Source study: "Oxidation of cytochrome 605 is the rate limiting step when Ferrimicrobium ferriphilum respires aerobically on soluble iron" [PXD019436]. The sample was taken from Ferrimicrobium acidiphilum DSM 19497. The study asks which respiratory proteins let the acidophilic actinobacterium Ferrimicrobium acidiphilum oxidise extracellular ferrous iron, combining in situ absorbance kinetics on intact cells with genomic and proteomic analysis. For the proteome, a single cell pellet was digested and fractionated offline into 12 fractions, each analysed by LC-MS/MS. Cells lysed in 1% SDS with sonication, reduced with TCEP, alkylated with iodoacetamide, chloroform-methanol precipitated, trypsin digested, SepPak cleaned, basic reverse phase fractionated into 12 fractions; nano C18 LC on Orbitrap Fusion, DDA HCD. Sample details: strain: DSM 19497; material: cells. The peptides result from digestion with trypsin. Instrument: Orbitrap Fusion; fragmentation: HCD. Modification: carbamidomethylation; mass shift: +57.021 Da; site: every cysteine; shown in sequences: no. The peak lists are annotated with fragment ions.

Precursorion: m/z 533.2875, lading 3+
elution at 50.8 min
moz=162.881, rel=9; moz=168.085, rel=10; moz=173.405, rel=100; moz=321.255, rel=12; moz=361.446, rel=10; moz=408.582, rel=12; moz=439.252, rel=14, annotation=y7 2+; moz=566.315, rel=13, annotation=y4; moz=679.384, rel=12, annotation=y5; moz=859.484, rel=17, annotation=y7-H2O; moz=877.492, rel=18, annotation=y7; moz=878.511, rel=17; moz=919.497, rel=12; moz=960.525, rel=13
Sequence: FEIMSIPTLMLFR, 90%
Chemical formula: C75H120N16O18S2
Calculated mass: 1596.8408 Da
Explained intensity: 27%
Measured neutral mass: 1596.841 Da